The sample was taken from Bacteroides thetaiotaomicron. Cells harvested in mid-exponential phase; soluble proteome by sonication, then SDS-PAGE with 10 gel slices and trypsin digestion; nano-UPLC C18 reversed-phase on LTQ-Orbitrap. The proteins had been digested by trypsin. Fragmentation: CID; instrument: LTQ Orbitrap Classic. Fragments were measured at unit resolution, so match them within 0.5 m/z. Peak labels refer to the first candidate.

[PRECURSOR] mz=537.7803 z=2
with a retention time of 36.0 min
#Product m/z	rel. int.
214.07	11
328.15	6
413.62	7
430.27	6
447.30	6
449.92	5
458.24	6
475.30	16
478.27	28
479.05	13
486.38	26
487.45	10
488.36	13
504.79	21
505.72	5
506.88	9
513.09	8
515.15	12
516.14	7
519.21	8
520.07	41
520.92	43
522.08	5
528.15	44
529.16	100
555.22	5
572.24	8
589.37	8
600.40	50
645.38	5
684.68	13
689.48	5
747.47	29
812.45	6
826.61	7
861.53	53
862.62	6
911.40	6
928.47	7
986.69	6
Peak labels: 486.38 y4, 600.40 y5 +N, 747.47 y6 +F, 861.53 y7 +N, 488.36 y8 2+ +N, 214.07 b2 +VN, 328.15 b3 +N, 475.30 b4 +F, 589.37 b5 +N, 928.47 b8 +PIE, 458.24 b4-NH3, 572.24 b5-NH3, 911.40 b8-NH3, 447.30 a4, 529.16 parent-H2O 2+, 487.45 y4 isotope, 862.62 y7 isotope
Putative peptide: VNNFNPIEK - 99%
Monoisotopic mass: 1073.5506 Da; Cleavages seen: 6 of 8; Measured neutral mass: 1073.546 Da; Order not shown by the fragments: P6-E8